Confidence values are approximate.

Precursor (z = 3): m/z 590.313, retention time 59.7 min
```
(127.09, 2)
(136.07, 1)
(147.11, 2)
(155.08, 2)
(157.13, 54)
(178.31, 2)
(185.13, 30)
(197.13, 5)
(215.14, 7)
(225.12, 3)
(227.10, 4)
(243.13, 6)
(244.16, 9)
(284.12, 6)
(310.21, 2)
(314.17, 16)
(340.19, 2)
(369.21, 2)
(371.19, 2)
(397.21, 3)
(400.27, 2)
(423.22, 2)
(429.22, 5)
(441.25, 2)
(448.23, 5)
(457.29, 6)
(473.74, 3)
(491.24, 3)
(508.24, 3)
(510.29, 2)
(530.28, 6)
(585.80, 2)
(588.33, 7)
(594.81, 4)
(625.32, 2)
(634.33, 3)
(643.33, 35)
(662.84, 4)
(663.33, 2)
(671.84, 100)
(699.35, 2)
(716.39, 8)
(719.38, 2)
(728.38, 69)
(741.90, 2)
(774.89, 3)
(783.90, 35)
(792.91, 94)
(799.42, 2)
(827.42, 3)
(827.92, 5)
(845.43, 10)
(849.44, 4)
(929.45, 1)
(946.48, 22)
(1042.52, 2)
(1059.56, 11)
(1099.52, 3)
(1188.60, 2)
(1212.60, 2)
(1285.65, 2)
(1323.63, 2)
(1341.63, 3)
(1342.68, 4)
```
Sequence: ALELGPELTEQMGRPK (near certain, 99%)
PTMs: none; Chemical formula: C76H129N21O25S; Explained intensity: 92%; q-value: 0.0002
Assignments: 127.09 [internal-GP-CO] | 147.11 [y1] | 155.08 [internal-GP] | 157.13 [a2] | 185.13 [b2] | 197.13 [internal-LT-H2O] | 215.14 [internal-LT] | 225.12 [internal-LE-H2O] | 227.10 [internal-PE] | 243.13 [internal-LE] | 244.16 [y2] | 284.12 [internal-GPE] | 314.17 [b3] | 340.19 [internal-PEL] | 397.21 [internal-ELGP] | 400.27 [y3] | 423.22 [y7^2] | 457.29 [y4] | 473.74 [y8^2] | 530.28 [y9^2] | 585.80 [y10-H2O^2] | 588.33 [y5] | 594.81 [y10^2] | 634.33 [y11-H2O^2] | 643.33 [y11^2] | 662.84 [y12-H2O^2] | 663.33 [y12-NH3^2] | 671.84 [y12^2] | 699.35 [y6-NH3] | 716.39 [y6] | 719.38 [y13-H2O^2] | 728.38 [y13^2] | 783.90 [y14-H2O^2] | 792.91 [y14^2] | 827.42 [y7-H2O] | 845.43 [y7] | 849.44 [y15^2] | 929.45 [y8-NH3] | 946.48 [y8] | 1059.56 [y9] | 1188.60 [y10] | 1285.65 [y11] | 1342.68 [y12]

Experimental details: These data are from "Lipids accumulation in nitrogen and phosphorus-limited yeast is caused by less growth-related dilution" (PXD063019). The study covers Yarrowia lipolytica and Rhodotorula toruloides. Sample details: strain: IFO0880; material: cells; method: label-free data-dependent acquisition, Orbitrap Fusion Lumos. Proteins were subjected to digestion with trypsin. Tandem mass spectra were obtained by HCD.